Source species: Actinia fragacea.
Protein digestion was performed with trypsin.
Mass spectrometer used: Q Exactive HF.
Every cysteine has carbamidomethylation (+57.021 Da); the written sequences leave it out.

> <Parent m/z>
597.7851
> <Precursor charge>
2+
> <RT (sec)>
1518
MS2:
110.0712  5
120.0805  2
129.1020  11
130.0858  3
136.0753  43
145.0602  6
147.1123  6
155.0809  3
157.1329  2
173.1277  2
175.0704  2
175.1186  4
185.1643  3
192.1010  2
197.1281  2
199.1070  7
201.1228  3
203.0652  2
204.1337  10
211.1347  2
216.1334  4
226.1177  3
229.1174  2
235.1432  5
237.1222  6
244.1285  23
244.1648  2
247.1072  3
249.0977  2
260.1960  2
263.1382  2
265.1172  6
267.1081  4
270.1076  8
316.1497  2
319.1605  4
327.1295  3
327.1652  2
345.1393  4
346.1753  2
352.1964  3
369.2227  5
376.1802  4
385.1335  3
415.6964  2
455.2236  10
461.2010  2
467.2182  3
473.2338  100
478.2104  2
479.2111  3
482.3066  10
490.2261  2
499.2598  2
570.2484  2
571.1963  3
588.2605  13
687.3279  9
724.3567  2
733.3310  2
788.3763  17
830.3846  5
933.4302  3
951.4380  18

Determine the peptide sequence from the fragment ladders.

The precursor sits at m/z 597.7851 with charge 2+, so the neutral mass is 1193.556 Da.

y series from the C-terminal end, starting value H2O + H+ (19.018):
y1 147.1123: +128.0945 = K
y2 204.1337: +57.0214 = G
y3 319.1605: +115.0268 = D
y4 376.1802: +57.0197 = G
y5 473.2338: +97.0536 = P
y6 588.2605: +115.0267 = D
y7 687.3279: +99.0674 = V
y8 788.3763: +101.0484 = T
y9 951.4380: +163.0617 = Y
Remaining mass between the last y ion and MH+: 243.12 = a gap (could be D + K, or R + S, in either order)

b ions: N-terminus first, starting mass one proton (1.007):
b2 145.0602: +144.0529 = a gap (could be G + S, in either order)
b3 244.1285: +99.0683 = V

Result: [gap 144.0529]VYTVDPGDGK, incomplete where a mass is shown.

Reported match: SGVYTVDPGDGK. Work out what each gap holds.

SG accounts for the 144.0529 gap (calc. 144.053).
Whole peptide: calculated 1193.556 Da, measured 1193.556.

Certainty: 0.99
Marked peaks:
| m/z | ion |
|---|---|
| 473.2338 | y5+ |
| 136.0753 | Imm-Y |
| 244.1285 | b3+ |
| 951.4380 | y9+ |
| 788.3763 | y8+ |
| 588.2605 | y6+ |
| 129.1020 | y1-H2O+ |
| 204.1337 | y2+ |
| 455.2236 | y5-H2O+ |
| 687.3279 | y7+ |
| 270.1076 | internal DPG |
| 145.0602 | b2+ |
| 265.1172 | internal YT |
| 237.1222 | internal YT-CO |
| 147.1123 | y1+ |
| 235.1432 | internal VY-CO |
| 319.1605 | y3+ |
| 376.1802 | y4+ |
| 216.1334 | a3+ |
| 247.1072 | internal YT-H2O |
| 385.1335 | internal DPGD |
| 933.4302 | y9-H2O+ |
| 467.2182 | y9-H2O++ |
| 327.1295 | internal PGDG |
| 155.0809 | internal PG |
| 226.1177 | b3-H2O+ |
| 479.2111 | internal YTVD |
| 201.1228 | internal TV |
| 130.0858 | y1-NH3+ |
| 570.2484 | y6-H2O+ |
| 490.2261 | b5-H2O+ |
| 263.1382 | internal VY |
| 316.1497 | internal TVD |
| 173.1277 | internal TV-CO |